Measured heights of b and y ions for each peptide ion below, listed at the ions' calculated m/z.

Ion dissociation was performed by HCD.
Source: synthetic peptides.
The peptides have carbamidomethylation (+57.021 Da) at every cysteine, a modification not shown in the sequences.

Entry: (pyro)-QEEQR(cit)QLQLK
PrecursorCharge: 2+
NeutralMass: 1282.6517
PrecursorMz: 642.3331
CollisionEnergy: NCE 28
peaks:
- [629.398, 100, "y5"]
- [501.340, 80, "y4"]
- [260.197, 70, "y2"]
- [147.113, 65, "y1"]
- [388.255, 47, "y3"]
- [241.082, 40, "b2"]
- [498.183, 33, "b4"]
- [370.124, 28, "b3"]
- [786.483, 27, "y6"]
- [457.775, 7, "y7^2+"]
- [655.268, 4, "b5"]
- [783.327, 4, "b6"]

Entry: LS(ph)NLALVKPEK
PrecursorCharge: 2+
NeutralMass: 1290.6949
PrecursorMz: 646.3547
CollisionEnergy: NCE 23
peaks:
- [501.303, 100, "y4"]
- [784.493, 77, "y7"]
- [373.208, 72, "y3"]
- [713.456, 72, "y6"]
- [600.372, 58, "y5"]
- [506.314, 21, "y9^2+"]
- [508.217, 15, "b4"]
- [147.113, 14, "y1"]
- [589.813, 11, "y10^2+"]
- [791.406, 11, "b7"]
- [897.577, 11, "y8"]
- [1011.620, 11, "y9"]
- [579.254, 10, "b5"]
- [919.501, 8, "b8"]

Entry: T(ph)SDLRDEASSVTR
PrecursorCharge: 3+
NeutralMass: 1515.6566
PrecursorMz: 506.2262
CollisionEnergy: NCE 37
peaks:
- [567.299, 100, "y10^2+"]
- [668.329, 58, "y12^2+"]
- [549.299, 32, "y5"]
- [462.267, 25, "y4"]
- [624.813, 24, "y11^2+"]
- [175.119, 16, "y1"]
- [620.336, 13, "y6"]
- [375.235, 12, "y3"]
- [276.167, 11, "y2"]
- [864.406, 9, "y8"]
- [510.757, 8, "y9^2+"]
- [749.379, 7, "y7"]
- [375.193, 2, "y7^2+"]
- [275.153, 1, "y5^2+"]

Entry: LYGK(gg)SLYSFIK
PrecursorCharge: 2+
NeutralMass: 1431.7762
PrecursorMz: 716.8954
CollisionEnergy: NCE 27
peaks:
- [1156.636, 100, "y9"]
- [660.353, 84, "y10^2+"]
- [857.477, 79, "y7"]
- [578.822, 66, "y9^2+"]
- [277.155, 27, "b2"]
- [657.361, 24, "y5"]
- [494.297, 23, "y4"]
- [576.314, 23, "b4"]
- [147.113, 16, "y1"]
- [770.445, 16, "y6"]
- [550.311, 15, "y8^2+"]
- [1099.615, 14, "y8"]
- [260.197, 11, "y2"]
- [663.346, 11, "b5"]
- [1173.594, 11, "b9"]
- [334.176, 8, "b3"]
- [407.265, 8, "y3"]
- [939.493, 8, "b7"]
- [776.430, 7, "b6"]
- [1286.678, 7, "b10"]
- [1319.699, 7, "y10"]
- [1026.526, 4, "b8"]
- [587.301, 1, "b9^2+"]

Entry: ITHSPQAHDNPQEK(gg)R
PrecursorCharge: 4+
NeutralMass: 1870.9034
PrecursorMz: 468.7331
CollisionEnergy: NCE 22
peaks:
- [551.257, 100, "b10^2+"]
- [546.299, 80, "y3"]
- [553.265, 59, "y13^3+"]
- [586.947, 59, "y14^3+"]
- [386.209, 45, "y5^2+"]
- [417.257, 25, "y2"]
- [442.878, 15, "b12^3+"]
- [215.139, 12, "b2"]
- [663.813, 12, "b12^2+"]
- [507.578, 11, "y12^3+"]
- [599.784, 9, "b11^2+"]
- [436.722, 7, "b8^2+"]
- [494.236, 7, "b9^2+"]
- [400.191, 6, "b11^3+"]
- [717.348, 6, "y11^2+"]
- [175.119, 5, "y1"]
- [352.198, 5, "b3"]
- [367.841, 5, "b10^3+"]
- [674.358, 5, "y4"]
- [439.230, 4, "b4"]
- [478.568, 4, "y11^3+"]
- [485.892, 4, "b13^3+"]
- [604.792, 4, "y9^2+"]
- [728.334, 4, "b13^2+"]
- [760.864, 3, "y12^2+"]
- [209.132, 2, "y2^2+"]
- [569.273, 2, "y8^2+"]
- [735.378, 2, "b7"]
- [771.411, 2, "y5"]